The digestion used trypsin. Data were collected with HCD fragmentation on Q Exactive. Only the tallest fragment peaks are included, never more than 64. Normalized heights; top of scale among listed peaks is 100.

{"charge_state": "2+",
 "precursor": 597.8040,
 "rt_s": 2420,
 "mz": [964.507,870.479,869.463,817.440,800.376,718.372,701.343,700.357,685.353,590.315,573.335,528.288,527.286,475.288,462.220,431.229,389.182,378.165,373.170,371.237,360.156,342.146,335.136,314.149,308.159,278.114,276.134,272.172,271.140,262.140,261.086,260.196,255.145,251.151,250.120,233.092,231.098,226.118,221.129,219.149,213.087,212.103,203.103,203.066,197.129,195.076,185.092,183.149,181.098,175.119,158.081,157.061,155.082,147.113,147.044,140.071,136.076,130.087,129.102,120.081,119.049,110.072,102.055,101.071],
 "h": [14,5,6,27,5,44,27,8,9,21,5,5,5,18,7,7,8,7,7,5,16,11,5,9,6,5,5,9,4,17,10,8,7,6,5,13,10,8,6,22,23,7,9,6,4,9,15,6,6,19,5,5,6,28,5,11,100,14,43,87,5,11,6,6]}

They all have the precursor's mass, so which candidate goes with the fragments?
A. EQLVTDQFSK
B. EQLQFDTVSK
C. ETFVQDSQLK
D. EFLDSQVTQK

Answer C: ETFVQDSQLK.

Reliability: 99%
Annotated peaks: imm(Q) 101.071; a1 102.055; imm(F) 120.081; y1-18 129.102; y1-17 130.087; y1 147.113; int(DS) 203.066; a2 203.103; b2-18 213.087; b2 231.098; y2 260.196; b3-18 360.156; b3 378.165; y4 475.288; y5 590.315; y6-18 700.357; y6-17 701.343; y6 718.372; y7 817.440; y8 964.507